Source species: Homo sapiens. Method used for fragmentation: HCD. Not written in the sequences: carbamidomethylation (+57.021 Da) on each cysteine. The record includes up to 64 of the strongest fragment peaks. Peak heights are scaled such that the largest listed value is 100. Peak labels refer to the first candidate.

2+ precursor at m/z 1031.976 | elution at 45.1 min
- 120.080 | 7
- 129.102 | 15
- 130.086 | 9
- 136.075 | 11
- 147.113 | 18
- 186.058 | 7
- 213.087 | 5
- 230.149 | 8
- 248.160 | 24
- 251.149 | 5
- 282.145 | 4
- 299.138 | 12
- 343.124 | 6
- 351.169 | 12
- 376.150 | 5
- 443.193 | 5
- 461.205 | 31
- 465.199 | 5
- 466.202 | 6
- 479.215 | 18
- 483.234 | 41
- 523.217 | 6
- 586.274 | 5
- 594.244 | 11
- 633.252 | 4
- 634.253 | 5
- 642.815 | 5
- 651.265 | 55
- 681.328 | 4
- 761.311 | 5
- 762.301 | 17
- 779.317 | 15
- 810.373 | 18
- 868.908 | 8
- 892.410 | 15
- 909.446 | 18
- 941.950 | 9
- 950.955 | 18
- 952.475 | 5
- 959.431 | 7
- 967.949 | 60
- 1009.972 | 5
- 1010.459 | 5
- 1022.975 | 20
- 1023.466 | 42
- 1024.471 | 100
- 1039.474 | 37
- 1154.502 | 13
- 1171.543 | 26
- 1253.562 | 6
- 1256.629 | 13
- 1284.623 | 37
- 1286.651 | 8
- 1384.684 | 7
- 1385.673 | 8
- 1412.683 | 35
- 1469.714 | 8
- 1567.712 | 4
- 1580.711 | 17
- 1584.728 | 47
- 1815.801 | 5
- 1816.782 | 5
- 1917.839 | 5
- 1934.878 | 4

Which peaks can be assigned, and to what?
y5: 594.244
y6: 651.265
y8: 892.410
y9: 1039.474
y10: 1154.502
y11: 1253.562
y14: 1580.711
y15++: 868.908
b3: 483.234
b5: 681.328
b6: 810.373
b7: 909.446
b8: 1024.471
b9: 1171.543
b9++: 586.274
b10: 1284.623
b10++: 642.815
b11: 1412.683
b12: 1469.714
b13: 1584.728
y6-NH3: 634.253
y7-H2O: 761.311
y7-NH3: 762.301
y16-NH3++: 941.950
b3-NH3: 466.202
b13-NH3: 1567.712
a2: 299.138
a10: 1256.629
a11: 1384.684
p-H2O++: 1022.975
p-NH3++: 1023.466
internal TK: 230.149
imm. F: 120.080
imm. Y: 136.075

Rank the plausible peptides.
YYRPTEVDFLQGDCTKA - confident

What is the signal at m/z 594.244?
What appears at m/z 594.244 is y5, namely the last 5 residues (DCTKA), charge 1+.